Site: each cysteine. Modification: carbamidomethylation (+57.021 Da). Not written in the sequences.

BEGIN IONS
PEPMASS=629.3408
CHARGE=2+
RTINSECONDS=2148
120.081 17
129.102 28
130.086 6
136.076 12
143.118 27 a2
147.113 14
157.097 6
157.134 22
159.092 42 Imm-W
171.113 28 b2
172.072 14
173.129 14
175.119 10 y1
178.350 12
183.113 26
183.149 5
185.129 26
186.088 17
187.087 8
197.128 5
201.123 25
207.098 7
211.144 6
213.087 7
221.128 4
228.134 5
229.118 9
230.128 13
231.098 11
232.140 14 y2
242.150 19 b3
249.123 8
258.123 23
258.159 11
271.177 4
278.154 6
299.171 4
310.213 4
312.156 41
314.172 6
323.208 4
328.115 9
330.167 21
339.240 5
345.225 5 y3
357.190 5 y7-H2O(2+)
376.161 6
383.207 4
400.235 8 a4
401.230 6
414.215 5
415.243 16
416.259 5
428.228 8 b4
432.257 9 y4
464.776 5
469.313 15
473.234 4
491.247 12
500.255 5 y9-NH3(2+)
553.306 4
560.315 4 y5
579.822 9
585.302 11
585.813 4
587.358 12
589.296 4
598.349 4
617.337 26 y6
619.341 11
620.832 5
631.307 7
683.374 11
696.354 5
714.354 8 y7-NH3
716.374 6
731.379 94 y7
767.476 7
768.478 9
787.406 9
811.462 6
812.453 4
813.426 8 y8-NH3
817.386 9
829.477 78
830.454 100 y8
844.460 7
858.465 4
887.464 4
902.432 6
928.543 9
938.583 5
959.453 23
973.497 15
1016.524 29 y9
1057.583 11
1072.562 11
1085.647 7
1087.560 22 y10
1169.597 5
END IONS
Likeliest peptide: GIAWVNGQSIGR
Est. probability: 99%
Competing matches: none found
PTMs: none | Calculated mass: 1256.6626 Da | Matched intensity: 35% | Measured neutral mass: 1256.667 Da | Order not fixed by the main ion series: G1-I2

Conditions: Biological source: Arabidopsis thaliana. Recorded for this sample: material: whole seedlings; time: 11 days old. Proteins were subjected to digestion with trypsin. How were the spectra acquired? On Orbitrap Fusion Lumos, using HCD.